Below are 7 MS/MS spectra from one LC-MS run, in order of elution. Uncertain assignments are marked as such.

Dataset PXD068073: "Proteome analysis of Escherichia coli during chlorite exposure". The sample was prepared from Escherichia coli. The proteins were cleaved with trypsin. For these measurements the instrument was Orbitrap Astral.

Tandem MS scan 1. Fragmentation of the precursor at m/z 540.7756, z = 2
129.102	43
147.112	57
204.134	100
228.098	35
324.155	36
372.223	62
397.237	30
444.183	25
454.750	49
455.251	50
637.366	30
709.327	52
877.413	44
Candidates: {"GN(+0.98)DRPPAPAGK": 0.98}
Peak annotations:
129.102 → y1-H2O
147.112 → y1
204.134 → y2
372.223 → y4
397.237 → y8++
444.183 → b4
454.750 → y9++
455.251 → y9++ iso1
637.366 → y7
709.327 → b7
877.413 → b9

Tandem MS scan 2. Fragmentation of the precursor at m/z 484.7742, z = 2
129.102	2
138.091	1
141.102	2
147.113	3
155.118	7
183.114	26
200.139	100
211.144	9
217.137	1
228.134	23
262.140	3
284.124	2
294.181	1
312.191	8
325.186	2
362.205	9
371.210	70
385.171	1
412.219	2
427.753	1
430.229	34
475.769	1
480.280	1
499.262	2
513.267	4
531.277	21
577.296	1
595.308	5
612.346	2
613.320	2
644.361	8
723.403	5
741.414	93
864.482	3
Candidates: {"NLPLTPADK": 0.99}
Peak annotations:
129.102 → y1-H2O
147.113 → y1
200.139 → a2
211.144 → internal LP
228.134 → b2
262.140 → y2
284.124 → internal PAD
294.181 → internal PLT-H2O
312.191 → internal PLT
325.186 → b3
362.205 → y7-H2O++
371.210 → y7++
385.171 → internal TPAD
412.219 → y4-H2O
427.753 → y8++
430.229 → y4
475.769 → parent-H2O++
480.280 → internal PLTPA
513.267 → y5-H2O
531.277 → y5
595.308 → internal PLTPAD
644.361 → y6
723.403 → y7-H2O
741.414 → y7

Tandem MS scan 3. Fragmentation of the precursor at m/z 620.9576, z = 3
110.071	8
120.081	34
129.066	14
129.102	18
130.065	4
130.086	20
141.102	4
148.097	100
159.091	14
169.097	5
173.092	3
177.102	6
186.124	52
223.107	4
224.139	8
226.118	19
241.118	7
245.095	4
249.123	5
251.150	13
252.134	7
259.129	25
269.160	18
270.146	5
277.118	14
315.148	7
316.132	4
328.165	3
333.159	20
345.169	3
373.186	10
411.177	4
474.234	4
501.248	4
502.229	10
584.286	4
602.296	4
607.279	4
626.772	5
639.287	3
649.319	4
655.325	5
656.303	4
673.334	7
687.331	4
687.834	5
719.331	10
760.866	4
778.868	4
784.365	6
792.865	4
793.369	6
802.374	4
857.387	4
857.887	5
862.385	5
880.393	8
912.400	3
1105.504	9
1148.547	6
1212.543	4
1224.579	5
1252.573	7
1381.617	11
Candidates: {"MANPEQLEEQREETR picked at isotope +1": 0.45}
Peak annotations:
474.234 → y7++
673.334 → y5-NH3
719.331 → b12-H2O++
784.365 → b7
792.865 → b13++
793.369 → b13++ iso1

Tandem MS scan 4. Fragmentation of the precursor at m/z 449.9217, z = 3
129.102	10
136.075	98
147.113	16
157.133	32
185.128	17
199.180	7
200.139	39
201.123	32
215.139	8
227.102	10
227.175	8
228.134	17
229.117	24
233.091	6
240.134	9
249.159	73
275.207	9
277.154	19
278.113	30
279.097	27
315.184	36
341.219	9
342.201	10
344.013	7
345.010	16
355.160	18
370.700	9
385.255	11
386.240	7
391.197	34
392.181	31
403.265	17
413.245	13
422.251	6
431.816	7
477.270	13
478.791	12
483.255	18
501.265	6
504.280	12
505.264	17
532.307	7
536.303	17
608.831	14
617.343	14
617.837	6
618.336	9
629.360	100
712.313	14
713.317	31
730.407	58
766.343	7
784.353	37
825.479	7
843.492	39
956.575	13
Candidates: {"IYN(+0.98)ILTPEQKK": 0.99}
Peak annotations:
129.102 → y1-H2O
136.075 → Imm-Y
147.113 → y1
199.180 → internal IL-CO
201.123 → internal N(+0.98)I-CO
215.139 → internal LT
227.102 → internal PE
227.175 → internal IL
229.117 → internal N(+0.98)I
249.159 → a2
275.207 → y2
277.154 → b2
279.097 → internal YN(+0.98)
315.184 → y5++
342.201 → internal N(+0.98)IL
355.160 → internal PEQ
385.255 → y3-H2O
386.240 → y3-NH3
392.181 → b3
403.265 → y3
413.245 → y7-H2O++
422.251 → y7++
477.270 → a4
478.791 → y8++
483.255 → internal PEQK
505.264 → b4
532.307 → y4
536.303 → y9++
608.831 → y10-H2O++
617.837 → y10++
618.336 → y10++ iso1
629.360 → y5
730.407 → y6
825.479 → y7-H2O
843.492 → y7
956.575 → y8

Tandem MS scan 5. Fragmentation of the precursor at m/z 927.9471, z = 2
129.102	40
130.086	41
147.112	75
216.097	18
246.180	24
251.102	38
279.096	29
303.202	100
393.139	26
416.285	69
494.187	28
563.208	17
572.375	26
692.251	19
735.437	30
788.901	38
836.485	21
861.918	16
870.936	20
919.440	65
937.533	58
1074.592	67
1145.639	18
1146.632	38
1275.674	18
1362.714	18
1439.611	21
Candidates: {"DYNTSEAHTTYGVIGVK": 0.99}
Peak annotations:
129.102 → y1-H2O
130.086 → y1-NH3
147.112 → y1
216.097 → internal NT
246.180 → y2
251.102 → a2
279.096 → b2
303.202 → y3
393.139 → b3
416.285 → y4
494.187 → b4
563.208 → b5-H2O
572.375 → y6
692.251 → b6-H2O
735.437 → y7
788.901 → y15++
836.485 → y8
861.918 → y16-NH3++
937.533 → y9
1074.592 → y10
1145.639 → y11
1439.611 → b13

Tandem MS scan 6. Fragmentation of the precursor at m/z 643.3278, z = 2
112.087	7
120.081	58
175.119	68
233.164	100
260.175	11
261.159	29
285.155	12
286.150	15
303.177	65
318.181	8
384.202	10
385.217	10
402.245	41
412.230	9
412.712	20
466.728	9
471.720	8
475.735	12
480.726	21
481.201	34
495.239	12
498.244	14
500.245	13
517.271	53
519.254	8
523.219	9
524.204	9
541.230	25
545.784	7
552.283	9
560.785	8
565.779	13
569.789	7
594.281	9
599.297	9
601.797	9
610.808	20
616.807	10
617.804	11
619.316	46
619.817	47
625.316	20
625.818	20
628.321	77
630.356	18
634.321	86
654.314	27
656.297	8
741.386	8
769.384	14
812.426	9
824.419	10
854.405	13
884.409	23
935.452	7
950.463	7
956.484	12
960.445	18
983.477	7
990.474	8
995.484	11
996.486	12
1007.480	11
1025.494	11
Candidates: no peptide assigned

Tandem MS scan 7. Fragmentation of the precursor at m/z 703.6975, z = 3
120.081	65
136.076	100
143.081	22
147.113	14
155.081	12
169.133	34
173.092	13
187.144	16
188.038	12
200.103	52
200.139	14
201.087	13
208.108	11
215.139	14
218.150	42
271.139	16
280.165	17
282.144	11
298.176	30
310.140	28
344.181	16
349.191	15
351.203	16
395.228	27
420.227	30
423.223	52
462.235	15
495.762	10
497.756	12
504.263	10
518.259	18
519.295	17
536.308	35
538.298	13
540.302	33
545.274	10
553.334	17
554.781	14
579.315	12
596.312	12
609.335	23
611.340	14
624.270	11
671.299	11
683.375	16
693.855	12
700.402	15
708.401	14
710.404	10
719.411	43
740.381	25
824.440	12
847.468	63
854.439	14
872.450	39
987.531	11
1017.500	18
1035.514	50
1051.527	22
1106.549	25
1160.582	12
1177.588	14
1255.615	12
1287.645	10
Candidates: {"EAPVTLEIGFGM(+15.99)GASLVAMAK picked at isotope +1": 0.99}
Peak annotations:
120.081 → Imm-F
147.113 → y1
173.092 → a2
200.139 → y2-H2O
201.087 → b2
218.150 → y2
280.165 → internal PVT-H2O
298.176 → internal PVT
344.181 → internal TLE
349.191 → y3
351.203 → y7-H2O++
420.227 → y4
497.756 → y10++
519.295 → y5
540.302 → internal PVTLE
611.340 → b6
719.411 → y7
740.381 → b7
847.468 → y9
987.531 → y11-CH4SO
1051.527 → y11
1255.615 → y13